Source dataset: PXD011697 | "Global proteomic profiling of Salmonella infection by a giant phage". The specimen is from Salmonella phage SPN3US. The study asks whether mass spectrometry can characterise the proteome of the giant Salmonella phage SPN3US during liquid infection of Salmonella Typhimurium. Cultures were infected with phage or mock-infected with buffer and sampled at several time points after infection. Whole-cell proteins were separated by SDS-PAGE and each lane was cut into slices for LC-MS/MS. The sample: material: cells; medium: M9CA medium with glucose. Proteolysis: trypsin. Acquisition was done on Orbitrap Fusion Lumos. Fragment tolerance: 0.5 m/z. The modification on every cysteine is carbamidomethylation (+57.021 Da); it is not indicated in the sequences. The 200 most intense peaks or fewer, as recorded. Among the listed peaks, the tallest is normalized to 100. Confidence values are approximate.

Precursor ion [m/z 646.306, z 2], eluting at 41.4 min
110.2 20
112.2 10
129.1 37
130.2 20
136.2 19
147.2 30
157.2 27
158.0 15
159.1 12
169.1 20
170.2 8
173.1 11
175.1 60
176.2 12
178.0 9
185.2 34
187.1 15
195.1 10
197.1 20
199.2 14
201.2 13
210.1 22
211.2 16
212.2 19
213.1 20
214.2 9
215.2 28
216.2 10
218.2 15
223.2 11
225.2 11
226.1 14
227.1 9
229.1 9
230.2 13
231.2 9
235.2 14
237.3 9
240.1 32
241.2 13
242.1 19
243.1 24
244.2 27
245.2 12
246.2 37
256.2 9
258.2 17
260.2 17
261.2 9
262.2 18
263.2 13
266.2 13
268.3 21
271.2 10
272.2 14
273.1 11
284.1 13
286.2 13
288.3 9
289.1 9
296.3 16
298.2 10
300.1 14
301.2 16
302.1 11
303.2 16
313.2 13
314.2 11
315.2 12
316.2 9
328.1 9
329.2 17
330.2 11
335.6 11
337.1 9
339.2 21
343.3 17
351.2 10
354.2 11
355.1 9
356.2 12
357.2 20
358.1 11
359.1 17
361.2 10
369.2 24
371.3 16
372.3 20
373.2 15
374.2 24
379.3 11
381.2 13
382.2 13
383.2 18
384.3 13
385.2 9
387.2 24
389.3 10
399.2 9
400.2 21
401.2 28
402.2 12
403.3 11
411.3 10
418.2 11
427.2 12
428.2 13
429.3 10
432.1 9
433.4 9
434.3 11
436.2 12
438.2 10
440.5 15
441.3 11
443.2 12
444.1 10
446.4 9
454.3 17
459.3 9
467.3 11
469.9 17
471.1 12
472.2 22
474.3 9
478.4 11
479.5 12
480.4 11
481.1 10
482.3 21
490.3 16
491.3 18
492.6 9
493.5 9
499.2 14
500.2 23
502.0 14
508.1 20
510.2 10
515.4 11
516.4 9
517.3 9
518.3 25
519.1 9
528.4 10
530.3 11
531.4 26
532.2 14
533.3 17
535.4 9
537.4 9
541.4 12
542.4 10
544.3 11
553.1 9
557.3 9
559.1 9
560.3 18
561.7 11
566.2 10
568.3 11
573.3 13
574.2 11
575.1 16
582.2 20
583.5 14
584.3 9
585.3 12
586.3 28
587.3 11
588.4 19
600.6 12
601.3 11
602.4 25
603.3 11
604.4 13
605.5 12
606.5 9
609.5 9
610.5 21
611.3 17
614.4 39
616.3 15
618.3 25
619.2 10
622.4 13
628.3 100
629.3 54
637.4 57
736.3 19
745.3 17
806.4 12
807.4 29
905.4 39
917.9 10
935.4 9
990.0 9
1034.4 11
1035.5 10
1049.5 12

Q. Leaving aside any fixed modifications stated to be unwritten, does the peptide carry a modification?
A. Nope.

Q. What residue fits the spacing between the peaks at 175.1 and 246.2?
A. Gap of 71.1 observed, consistent with residue mass 71.0 for alanine (A).

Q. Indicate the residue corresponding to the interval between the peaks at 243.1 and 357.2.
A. The residue matching the gap of 114.1 is asparagine (N), residue mass 114.0.

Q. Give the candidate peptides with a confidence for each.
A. ELNQANNFDAR (99%)

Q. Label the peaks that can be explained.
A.
mz,ion
175.1,y1
215.2,a2
243.1,b2
246.2,y2
329.2,a3
357.2,b3
361.2,y3
508.1,y4
622.4,y5
637.4,p-H2O^2
736.3,y6
807.4,y7
935.4,y8
1049.5,y9

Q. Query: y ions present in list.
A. y1, y2, y3, y4, y5, y6, y7, y8 and y9.